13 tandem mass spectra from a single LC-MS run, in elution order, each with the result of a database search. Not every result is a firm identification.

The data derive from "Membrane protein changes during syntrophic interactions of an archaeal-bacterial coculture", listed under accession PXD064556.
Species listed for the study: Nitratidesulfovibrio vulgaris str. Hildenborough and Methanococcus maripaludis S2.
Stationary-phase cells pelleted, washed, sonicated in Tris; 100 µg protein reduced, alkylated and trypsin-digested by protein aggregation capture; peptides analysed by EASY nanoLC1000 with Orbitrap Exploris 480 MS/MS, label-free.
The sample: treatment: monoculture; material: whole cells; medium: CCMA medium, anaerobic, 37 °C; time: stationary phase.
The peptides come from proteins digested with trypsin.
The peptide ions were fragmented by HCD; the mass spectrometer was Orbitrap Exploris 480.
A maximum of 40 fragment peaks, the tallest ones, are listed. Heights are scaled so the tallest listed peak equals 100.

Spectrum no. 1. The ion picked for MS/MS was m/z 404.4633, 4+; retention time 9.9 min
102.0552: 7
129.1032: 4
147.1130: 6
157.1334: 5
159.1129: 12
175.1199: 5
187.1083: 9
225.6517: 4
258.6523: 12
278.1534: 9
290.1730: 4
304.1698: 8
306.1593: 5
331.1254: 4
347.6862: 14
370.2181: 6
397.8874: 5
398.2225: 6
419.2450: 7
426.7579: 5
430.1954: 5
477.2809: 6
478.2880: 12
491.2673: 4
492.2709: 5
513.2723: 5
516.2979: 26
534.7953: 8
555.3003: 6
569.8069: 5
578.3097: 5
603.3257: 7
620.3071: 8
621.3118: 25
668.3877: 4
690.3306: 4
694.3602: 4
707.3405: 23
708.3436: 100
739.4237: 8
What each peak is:
- 147.1130: y1 +K
- 555.3003: y4 +HDR
- 278.1534: y4++
- 668.3877: y5 +L
- 739.4237: y6 +A
- 370.2181: y6++
- 426.7579: y7++ +I
- 477.2809: y8++ +T
- 534.7953: y9++ +D
- 578.3097: y10++ +S
- 129.1032: y1-H2O
Best match: ASTQASDTIALHDRK as its M+1 isotope - 0.99

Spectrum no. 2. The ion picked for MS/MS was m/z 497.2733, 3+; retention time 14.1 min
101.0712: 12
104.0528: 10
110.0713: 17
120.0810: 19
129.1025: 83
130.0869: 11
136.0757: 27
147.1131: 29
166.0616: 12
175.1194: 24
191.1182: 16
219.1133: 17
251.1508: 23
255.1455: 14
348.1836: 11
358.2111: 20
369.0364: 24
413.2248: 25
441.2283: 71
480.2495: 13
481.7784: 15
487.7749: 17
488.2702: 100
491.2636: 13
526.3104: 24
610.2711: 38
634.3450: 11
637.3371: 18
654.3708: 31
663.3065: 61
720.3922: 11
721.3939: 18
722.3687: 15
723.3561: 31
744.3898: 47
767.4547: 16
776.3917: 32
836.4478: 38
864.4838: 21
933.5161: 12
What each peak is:
- 175.1194: y1 +R
- 413.2248: y3 +HT
- 526.3104: y4 +I
- 654.3708: y5 +Q
- 767.4547: y6 +L
- 610.2711: b5
- 723.3561: b6 +I
- 836.4478: b7 +L
- 255.1455: y4-NH3++
- 637.3371: y5-NH3
- 491.2636: prec-H2O+++
- 101.0712: Q immonium
- 110.0713: H immonium
Best match: H[Oxidation]GRNEILQIHTR - 0.65

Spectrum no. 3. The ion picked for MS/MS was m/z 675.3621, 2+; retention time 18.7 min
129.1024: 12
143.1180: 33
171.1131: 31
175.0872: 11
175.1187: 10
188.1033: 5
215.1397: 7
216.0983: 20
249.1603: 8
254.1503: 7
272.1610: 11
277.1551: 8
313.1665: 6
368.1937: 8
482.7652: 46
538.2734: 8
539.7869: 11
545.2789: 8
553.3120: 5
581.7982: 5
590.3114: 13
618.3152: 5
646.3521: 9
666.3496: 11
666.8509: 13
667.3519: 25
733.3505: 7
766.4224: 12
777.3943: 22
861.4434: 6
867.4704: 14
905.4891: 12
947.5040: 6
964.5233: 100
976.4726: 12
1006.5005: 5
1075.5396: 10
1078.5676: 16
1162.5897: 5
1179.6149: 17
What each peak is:
- 175.1187: y1 +R
- 553.3120: y4 +SYK
- 667.3519: y5 +N
- 766.4224: y6 +V
- 867.4704: y7 +T
- 964.5233: y8 +P
- 482.7652: y8++
- 1078.5676: y9 +N
- 539.7869: y9++
- 1179.6149: y10 +T
- 590.3114: y10++
- 171.1131: b2 +AV
- 272.1610: b3 +T
- 947.5040: y8-NH3
- 1162.5897: y10-NH3
- 581.7982: y10-NH3++
- 254.1503: b3-H2O
- 368.1937: b4-H2O
- 143.1180: a2
- 666.8509: prec-NH3++
- 188.1033: internal TN-CO
- 216.0983: internal TN
Best match: AVTNPTVNSYKR - 0.99

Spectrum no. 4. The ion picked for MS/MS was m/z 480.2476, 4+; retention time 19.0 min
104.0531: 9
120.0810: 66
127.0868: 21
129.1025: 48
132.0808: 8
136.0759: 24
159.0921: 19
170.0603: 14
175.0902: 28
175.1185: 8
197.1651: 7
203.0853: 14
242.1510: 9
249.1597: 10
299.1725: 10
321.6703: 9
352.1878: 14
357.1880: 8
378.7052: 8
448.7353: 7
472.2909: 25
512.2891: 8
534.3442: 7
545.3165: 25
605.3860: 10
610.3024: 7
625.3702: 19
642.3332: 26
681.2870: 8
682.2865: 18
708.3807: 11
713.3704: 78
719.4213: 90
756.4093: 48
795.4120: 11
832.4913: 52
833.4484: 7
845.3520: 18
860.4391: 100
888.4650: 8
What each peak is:
- 175.1185: y1 +R
- 545.3165: y5
- 708.3807: y6 +Y
- 795.4120: y7 +S
- 448.7353: y8++ +T
- 136.0759: Y immonium
- 159.0921: W immonium
Best match: WSVVHNGEITSYGANKR - 0.90

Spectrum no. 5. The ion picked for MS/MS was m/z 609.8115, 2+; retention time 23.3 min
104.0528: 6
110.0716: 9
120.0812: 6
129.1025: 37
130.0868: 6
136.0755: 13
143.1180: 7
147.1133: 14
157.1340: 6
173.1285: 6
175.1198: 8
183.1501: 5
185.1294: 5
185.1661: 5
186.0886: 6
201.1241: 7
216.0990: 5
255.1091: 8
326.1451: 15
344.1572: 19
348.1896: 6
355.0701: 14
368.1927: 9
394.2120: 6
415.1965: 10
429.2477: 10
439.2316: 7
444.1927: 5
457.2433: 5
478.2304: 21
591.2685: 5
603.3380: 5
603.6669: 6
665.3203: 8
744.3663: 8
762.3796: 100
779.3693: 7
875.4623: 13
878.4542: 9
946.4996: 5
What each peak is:
- 147.1133: y1 +K
- 348.1896: y4 +GSG
- 762.3796: y8
- 875.4623: y9 +I
- 946.4996: y10 +A
- 186.0886: b3 +GGA
- 344.1572: b5 +SA
- 457.2433: b6 +I
- 129.1025: y1-H2O
- 130.0868: y1-NH3
- 478.2304: y5-NH3
- 744.3663: y8-H2O
- 255.1091: b4-H2O
- 326.1451: b5-H2O
- 439.2316: b6-H2O
- 429.2477: a6
- 157.1340: internal AI-CO
- 185.1294: internal AI
- 216.0990: internal GAS
- 415.1965: internal P[Oxidation]GPF
- 120.0812: F immonium
Best match: GGASAIP[Oxidation]GPFGSGK - 0.50; alternatively GGASAIPGP[Oxidation]FGSGK - 0.20
Localization is not certain.

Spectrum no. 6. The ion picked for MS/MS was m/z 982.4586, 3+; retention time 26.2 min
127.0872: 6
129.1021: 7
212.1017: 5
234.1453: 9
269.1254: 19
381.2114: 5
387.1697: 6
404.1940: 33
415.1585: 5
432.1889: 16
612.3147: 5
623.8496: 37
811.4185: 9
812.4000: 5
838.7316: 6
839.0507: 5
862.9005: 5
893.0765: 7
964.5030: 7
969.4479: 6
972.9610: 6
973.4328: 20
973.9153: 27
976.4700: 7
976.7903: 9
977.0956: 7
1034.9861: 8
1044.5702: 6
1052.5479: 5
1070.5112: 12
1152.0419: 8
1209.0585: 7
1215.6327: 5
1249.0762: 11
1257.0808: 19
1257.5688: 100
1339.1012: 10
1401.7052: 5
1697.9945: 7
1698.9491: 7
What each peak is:
- 612.3147: y6
- 811.4185: y8 +AQ
- 1052.5479: y11 +AGI
- 1215.6327: y12 +Y
- 1401.7052: y14 +GE
- 862.9005: y17++ +GHQ[Deamidated]
- 969.4479: y19++ +NV
- 1034.9861: y20++ +M
- 1070.5112: y21++ +A
- 1152.0419: y22++ +Y
- 1209.0585: y23++ +N
- 1257.5688: y24++ +P
- 1339.1012: y25++ +Y
- 893.0765: y25+++
- 269.1254: b3 +GPN
- 432.1889: b4 +Y
- 964.5030: y10-NH3
- 1249.0762: y24-NH3++
- 415.1585: b4-NH3
- 973.9153: b18-H2O++
- 127.0872: a2
- 404.1940: a4
- 976.7903: prec-NH3+++
- 212.1017: internal PN
Best match: GPNYPNYAMNVGHQ[Deamidated]GEYAGIAQAAHSAR - 0.65; alternatively GPNYPNYAMN[Deamidated]VGHQGEYAGIAQAAHSAR - 0.20
Localization is not certain.

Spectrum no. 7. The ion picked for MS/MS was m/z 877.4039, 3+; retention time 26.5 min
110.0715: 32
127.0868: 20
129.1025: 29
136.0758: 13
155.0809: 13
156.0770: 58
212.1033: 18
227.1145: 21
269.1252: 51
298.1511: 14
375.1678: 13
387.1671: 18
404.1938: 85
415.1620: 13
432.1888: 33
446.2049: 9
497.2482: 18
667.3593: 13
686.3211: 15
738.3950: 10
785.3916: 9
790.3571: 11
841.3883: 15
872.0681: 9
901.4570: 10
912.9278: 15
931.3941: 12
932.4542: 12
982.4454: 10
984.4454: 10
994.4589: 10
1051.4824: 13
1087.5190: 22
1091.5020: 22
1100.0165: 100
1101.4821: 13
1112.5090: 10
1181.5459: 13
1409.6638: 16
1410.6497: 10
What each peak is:
- 156.0770: y1 +H
- 227.1145: y2 +A
- 298.1511: y3 +A
- 497.2482: y5 +AQ
- 667.3593: y7 +GI
- 738.3950: y8 +A
- 901.4570: y9 +Y
- 1087.5190: y11 +GE
- 1409.6638: y14 +GHQ
- 912.9278: y18++
- 994.4589: y19++ +Y
- 1051.4824: y20++ +N
- 1100.0165: y21++ +P
- 1181.5459: y22++ +Y
- 155.0809: b2 +GP
- 269.1252: b3 +N
- 432.1888: b4 +Y
- 1091.5020: y21-NH3++
- 415.1620: b4-NH3
- 127.0868: a2
- 404.1938: a4
- 212.1033: internal PN
- 375.1678: internal PNY
- 446.2049: internal PNYA
- 110.0715: H immonium
- 136.0758: Y immonium
Best match: GPNYPNYAMNVGHQGEYAGIAQAAH - 0.99

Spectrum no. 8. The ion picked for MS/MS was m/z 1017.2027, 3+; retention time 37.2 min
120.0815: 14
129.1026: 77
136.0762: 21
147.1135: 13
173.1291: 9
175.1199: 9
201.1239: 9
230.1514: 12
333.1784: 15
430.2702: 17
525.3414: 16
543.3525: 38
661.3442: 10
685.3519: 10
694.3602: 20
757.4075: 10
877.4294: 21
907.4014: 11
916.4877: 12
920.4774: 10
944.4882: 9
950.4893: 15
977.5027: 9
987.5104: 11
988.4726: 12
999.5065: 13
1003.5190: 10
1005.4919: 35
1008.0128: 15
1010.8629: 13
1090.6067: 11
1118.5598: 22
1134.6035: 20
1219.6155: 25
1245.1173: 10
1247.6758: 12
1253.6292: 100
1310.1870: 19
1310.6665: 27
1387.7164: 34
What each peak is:
- 147.1135: y1 +K
- 333.1784: y3 +AD
- 661.3442: y6 +TNI
- 877.4294: y8 +TD
- 1005.4919: y9 +Q
- 1118.5598: y10 +I
- 1219.6155: y11 +T
- 1387.7164: y13 +PA
- 694.3602: y13++
- 201.1239: b2 +SL
- 757.4075: b7
- 920.4774: b8 +Y
- 1134.6035: b10 +TI
- 1247.6758: b11 +L
- 1245.1173: b23++
- 129.1026: y1-H2O
- 988.4726: y9-NH3
- 685.3519: y13-H2O++
- 1003.5190: b9-H2O
- 173.1291: a2
- 1010.8629: prec-H2O+++
- 136.0762: Y immonium
Best match: SLKEEGIYTILVNSNPATIQTDTNIADK as its M+1 isotope - 0.95

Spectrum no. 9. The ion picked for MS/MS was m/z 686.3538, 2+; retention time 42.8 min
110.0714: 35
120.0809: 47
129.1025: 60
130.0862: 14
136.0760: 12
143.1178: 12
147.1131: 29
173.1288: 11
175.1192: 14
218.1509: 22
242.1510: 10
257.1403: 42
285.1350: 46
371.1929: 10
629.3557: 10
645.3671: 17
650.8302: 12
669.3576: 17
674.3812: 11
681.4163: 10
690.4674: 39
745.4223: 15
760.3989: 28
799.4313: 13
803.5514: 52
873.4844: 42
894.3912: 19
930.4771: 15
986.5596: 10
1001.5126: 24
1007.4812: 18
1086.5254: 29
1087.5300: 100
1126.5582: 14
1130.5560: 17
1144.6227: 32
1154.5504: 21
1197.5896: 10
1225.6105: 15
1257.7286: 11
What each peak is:
- 147.1131: y1 +K
- 218.1509: y2 +A
- 799.4313: y7
- 930.4771: y8 +M
- 1001.5126: y9 +A
- 1130.5560: y10 +E
- 650.8302: y12++ +GL
- 242.1510: b3 +AGL
- 371.1929: b4 +E
- 894.3912: b9
- 1007.4812: b10 +L
- 1154.5504: b11 +F
- 1225.6105: b12 +A
- 129.1025: y1-H2O
- 130.0862: y1-NH3
- 1126.5582: a11
- 1197.5896: a12
- 120.0809: F immonium
Best match: AGLEAMGLELFAK and a sodium ion in place of a proton (+21.982 Da), position not fixed by the fragments - 0.90

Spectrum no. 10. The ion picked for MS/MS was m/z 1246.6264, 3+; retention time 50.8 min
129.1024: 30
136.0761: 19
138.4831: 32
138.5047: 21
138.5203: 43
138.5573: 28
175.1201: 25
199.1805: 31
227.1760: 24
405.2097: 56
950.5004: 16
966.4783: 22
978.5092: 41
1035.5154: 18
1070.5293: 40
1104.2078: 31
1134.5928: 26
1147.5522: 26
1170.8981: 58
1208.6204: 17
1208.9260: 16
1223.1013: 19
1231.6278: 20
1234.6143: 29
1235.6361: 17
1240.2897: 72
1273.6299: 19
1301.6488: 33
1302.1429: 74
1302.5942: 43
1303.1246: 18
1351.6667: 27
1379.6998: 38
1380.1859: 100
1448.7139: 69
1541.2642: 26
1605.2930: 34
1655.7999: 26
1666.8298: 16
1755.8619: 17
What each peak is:
- 175.1201: y1 +R
- 405.2097: y3 +TE
- 1301.6488: y24++
- 1379.6998: y26++ +GV
- 1541.2642: y29++ +GQ[Deamidated]H
- 1605.2930: y31++ +GA
- 1655.7999: y32++ +T
- 1755.8619: y34++ +AE
- 1170.8981: y34+++
- 227.1760: b2 +II
- 1666.8298: b33++
- 199.1805: a2
- 1240.2897: prec-H2O+++
- 1302.1429: y24++ isotope
Best match: IIAETGAGQ[Deamidated]HGVGTSMAGALFGLETEIFMGRLDTER as its M+1 isotope - 0.40; alternatively IIAETGAGQHGVGTSMAGALFGLETEIFMGRLDTER as its M+2 isotope - 0.20
A deamidated peptide is hard to tell from a heavier isotope of the unmodified one.

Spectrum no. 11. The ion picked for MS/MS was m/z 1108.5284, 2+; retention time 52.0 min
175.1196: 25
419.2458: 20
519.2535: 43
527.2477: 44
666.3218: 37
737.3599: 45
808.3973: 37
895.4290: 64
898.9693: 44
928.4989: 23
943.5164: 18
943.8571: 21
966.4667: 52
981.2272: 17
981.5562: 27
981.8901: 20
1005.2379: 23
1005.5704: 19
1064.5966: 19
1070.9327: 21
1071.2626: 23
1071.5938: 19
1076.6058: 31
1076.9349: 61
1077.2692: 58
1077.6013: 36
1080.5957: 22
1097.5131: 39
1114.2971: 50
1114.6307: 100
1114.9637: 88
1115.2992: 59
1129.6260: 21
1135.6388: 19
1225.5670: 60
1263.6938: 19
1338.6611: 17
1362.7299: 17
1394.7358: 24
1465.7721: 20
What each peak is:
- 175.1196: y1 +R
- 419.2458: y3 +LM
- 1064.5966: y9
- 1135.6388: y10 +A
- 1263.6938: y11 +Q
- 1394.7358: y12 +M
- 1465.7721: y13 +A
- 898.9693: y16++ +PYA
Best match: DESSPYAAMQAAFKIADLMR as its M+1 isotope - 0.90

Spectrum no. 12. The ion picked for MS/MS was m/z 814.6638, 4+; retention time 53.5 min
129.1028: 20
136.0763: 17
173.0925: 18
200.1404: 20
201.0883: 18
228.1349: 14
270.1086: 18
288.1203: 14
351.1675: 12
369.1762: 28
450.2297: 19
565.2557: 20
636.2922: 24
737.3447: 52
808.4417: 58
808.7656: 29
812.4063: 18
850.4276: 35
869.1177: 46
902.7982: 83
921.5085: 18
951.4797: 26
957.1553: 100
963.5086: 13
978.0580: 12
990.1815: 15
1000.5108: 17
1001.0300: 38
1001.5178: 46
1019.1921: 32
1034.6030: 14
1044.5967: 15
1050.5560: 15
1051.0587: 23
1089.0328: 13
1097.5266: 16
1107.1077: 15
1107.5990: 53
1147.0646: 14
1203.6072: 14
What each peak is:
- 450.2297: y4
- 565.2557: y5 +D
- 636.2922: y6 +A
- 737.3447: y7 +T
- 369.1762: y7++
- 850.4276: y8 +L
- 963.5086: y9 +L
- 812.4063: y22+++
- 869.1177: y24+++ +GI
- 902.7982: y25+++ +T
- 957.1553: y26+++ +Y
- 990.1815: y27+++ +V
- 1019.1921: y28+++ +S
- 201.0883: b2 +EA
- 288.1203: b3 +S
- 1097.5266: b20++
- 1147.0646: b21++ +V
- 1203.6072: b22++ +L
- 270.1086: b3-H2O
- 173.0925: a2
- 228.1349: internal GLG
- 136.0763: Y immonium
Best match: EASVYTGITIAEYFRDQGLGVLLTADSTSR, carrying a sodium ion in place of a proton (+21.982 Da) at an undetermined site - 0.40

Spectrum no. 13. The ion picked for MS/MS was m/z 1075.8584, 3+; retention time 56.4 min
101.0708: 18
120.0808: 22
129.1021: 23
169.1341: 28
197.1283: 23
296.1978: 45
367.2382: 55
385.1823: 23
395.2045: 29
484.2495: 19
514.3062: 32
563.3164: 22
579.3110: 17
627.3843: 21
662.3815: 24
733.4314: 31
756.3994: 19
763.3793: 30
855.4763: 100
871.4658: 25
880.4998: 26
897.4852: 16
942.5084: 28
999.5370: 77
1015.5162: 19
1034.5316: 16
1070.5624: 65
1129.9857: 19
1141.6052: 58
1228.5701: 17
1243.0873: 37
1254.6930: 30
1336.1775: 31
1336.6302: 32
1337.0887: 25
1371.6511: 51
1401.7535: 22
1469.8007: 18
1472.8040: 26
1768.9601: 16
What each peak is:
- 395.2045: y3 +YGR
- 763.3793: y7
- 1034.5316: y10 +TGL
- 1129.9857: y19++
- 1243.0873: y21++ +IL
- 1371.6511: y24++ +ASV
- 385.1823: b4
- 484.2495: b5 +V
- 101.0708: Q immonium
- 120.0808: F immonium
Best match: AAQNVASVILYFNDILEYETGLPGVDYGR plus a potassium ion in place of a proton (+37.956 Da), site not determined - 0.40